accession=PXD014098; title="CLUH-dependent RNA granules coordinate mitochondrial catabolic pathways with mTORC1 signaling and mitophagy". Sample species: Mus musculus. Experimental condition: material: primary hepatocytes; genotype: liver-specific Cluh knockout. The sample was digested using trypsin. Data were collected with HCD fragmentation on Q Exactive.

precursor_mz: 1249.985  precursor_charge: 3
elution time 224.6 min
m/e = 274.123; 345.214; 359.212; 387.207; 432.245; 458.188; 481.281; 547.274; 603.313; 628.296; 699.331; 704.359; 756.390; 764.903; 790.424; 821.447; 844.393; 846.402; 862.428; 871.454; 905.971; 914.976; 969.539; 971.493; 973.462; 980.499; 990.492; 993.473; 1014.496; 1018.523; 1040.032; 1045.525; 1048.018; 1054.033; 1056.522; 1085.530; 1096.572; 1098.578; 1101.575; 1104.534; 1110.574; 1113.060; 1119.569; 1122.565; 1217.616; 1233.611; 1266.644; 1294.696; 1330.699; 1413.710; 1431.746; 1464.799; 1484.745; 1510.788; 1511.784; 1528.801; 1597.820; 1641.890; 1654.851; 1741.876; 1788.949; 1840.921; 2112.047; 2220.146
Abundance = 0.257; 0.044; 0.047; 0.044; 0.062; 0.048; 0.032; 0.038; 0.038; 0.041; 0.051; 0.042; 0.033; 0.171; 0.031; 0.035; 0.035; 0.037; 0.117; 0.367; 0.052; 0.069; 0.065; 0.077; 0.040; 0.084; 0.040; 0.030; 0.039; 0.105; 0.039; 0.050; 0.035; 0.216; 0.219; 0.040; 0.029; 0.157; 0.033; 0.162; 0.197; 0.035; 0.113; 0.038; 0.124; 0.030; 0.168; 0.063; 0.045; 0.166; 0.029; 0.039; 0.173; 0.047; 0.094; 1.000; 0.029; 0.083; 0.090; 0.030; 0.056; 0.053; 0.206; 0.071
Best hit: KLHMVNFVEPVGLNYSMFIPTLLNQGTTAQQEK
Conf.: 99%
Runners-up: n/a
Molecular formula: C169H267N43O49S2 | Explained intensity: 61% | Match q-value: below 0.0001 | Residues whose order the peaks leave open: K1-V8, P10-V11, G12-L13, N14-Y15, G26-T27, A29-K33
Annotated peaks: int(PVGLN) 481.281 | y5 603.313 | y6 704.359 | y14-NH3++ 756.390 | y14++ 764.903 | y15++ 821.447 | y8 862.428 | b15++ 871.454 | b16-H2O++ 905.971 | b16++ 914.976 | b8 969.539 | b17-H2O++ 971.493 | y9-NH3 973.462 | b17++ 980.499 | y9 990.492 | b18-NH3++ 1045.525 | b18++ 1054.033 | b9 1098.578 | b19-H2O++ 1101.575 | y10 1104.534 | b19++ 1110.574 | y11 1217.616 | b11 1294.696 | y12 1330.699 | y13 1431.746 | b13 1464.799 | y14-H2O 1510.788 | y14-NH3 1511.784 | y14 1528.801 | y15 1641.890 | y16 1788.949 | b19 2220.146
Probable second peptide in the scan: AMALPSSGEGLAFFTFPNIDSPTK [z=2] - b3 274.123 | y3 345.214 | b4 387.207 | y4 432.245 | y5 547.274 | b9 844.393 | b11 1014.496 | y9 1018.523 | b12 1085.530 | y10 1119.569 | y11 1266.644 | y12 1413.710 | y13 1484.745 | y14 1597.820 | y15 1654.851 | y17 1840.921 | y20 2112.047